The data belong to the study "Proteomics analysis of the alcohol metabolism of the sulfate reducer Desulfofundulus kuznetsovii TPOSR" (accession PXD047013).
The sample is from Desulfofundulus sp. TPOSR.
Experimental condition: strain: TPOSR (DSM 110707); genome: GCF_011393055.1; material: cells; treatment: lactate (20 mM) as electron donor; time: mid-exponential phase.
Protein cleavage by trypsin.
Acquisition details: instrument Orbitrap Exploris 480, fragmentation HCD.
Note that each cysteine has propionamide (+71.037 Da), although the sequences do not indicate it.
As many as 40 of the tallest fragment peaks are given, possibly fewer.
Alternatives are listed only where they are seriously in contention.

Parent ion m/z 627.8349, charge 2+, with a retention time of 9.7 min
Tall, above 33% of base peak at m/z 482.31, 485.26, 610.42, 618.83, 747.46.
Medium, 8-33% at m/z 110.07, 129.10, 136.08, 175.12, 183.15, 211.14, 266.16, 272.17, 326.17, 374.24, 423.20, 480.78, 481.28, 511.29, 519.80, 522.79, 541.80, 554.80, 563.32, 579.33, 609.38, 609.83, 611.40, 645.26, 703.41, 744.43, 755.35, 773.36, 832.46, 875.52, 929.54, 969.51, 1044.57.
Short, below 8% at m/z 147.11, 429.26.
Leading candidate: ESYQHKPIPR
Confidence: 0.99
Other possibilities: -
Mods: none; Elemental formula: C56H87N17O16; Theoretical neutral mass: 1253.6517 Da; Mass error: +2.8 ppm; Bonds covered: 8 of 9; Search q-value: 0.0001; Neutral mass: 1253.655 Da
Peaks accounted for: 110.07: immonium H, 136.08: immonium Y, 175.12: y1+, 183.15: int PI-CO, 211.14: int PI, 266.16: int HK, 272.17: y2+, 374.24: y6++, 482.31: y4+, 511.29: y8-NH3++, 519.80: y8++, 554.80: y9-NH3++, 563.32: y9++, 618.83: precursor-H2O++, 645.26: b5+, 747.46: y6+, 755.35: b6-H2O+, 773.36: b6+, 875.52: y7+